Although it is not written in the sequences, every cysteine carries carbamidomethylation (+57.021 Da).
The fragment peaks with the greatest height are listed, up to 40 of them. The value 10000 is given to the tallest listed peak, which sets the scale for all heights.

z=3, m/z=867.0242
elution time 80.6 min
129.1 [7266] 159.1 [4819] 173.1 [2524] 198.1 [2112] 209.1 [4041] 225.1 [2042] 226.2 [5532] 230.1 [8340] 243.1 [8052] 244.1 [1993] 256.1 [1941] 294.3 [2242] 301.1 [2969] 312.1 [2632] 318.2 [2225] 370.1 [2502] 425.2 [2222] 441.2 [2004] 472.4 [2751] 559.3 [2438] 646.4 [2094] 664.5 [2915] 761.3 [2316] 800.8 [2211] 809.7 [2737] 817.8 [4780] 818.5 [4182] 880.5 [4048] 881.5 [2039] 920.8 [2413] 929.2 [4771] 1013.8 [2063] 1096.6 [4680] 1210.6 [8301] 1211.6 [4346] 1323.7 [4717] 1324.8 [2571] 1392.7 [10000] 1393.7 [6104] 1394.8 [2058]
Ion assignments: y3 = 318.2, y22^3+ = 809.7, b2 = 173.1, b3 = 230.1, b4 = 301.1, y1-H2O = 129.1, y2-H2O = 243.1, y17-H3PO4^2+ = 929.2, y17-H2O^3+ = 646.4, b5-H2O = 370.1, b6-H2O = 441.2, y12-H3PO4^2+ or b14-H2O^2+ = 664.5, immonium W = 159.1
Proposed peptides:
- DGGASAWGNQDDGNRS(+79.97)AWNNQGNK, 0.90
Formula: C101H148N37O43P; Mass error: +9.2 ppm; Matched intensity: 35%; Bonds covered: 4 of 23; Organism: Saccharomyces cerevisiae

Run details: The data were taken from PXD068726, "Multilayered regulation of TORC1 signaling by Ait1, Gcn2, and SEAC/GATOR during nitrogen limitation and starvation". Sample: Saccharomyces cerevisiae. Proteins were digested with trypsin. Source instrument: Orbitrap Fusion Lumos. Low-resolution MS/MS; allow 0.5 m/z on fragment masses.